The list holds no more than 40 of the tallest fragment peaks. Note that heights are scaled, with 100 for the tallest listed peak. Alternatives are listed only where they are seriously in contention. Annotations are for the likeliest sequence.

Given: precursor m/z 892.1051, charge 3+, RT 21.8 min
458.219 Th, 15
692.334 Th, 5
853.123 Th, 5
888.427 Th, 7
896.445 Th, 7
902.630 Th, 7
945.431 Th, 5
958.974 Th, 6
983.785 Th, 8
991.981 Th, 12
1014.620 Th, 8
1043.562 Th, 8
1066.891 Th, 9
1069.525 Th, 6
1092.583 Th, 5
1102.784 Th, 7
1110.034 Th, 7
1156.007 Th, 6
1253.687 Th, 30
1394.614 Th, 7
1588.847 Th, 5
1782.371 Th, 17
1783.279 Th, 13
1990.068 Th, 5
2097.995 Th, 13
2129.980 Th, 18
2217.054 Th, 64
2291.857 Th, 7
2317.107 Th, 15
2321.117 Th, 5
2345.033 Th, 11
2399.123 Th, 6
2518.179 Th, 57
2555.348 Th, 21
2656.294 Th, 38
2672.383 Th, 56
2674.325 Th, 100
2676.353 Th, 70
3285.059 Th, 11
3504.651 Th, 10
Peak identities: y9 at 1043.562 | y11 +PL at 1253.687 | y17 2+ at 991.981 | y18 +F at 2129.980 | y19 +S at 2217.054 | y22 +SDV at 2518.179 | b5 at 458.219 | b7 +SF at 692.334 | b21 at 2345.033 | a21 at 2317.107
Interpretation: GVSDVSFDSDHQFPLDELKIDPLT
Est. probability: 90%
Next best: none found
Modifications: none
Molecular formula: C119H180N28O42
Matched intensity: 33%
Bond coverage: 7 of 23
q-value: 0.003
Order not shown by the fragments: G1-V2, S3-V5, D8-F13, P14-L15, D16-D21, P22-T24

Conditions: The sample was sourced from Rattus norvegicus. Sample conditions: material: striatal slice releasate; extract: C18 microbead capture. No protease step here; the peptides were measured undigested. The instrument used was timsTOF Pro 2.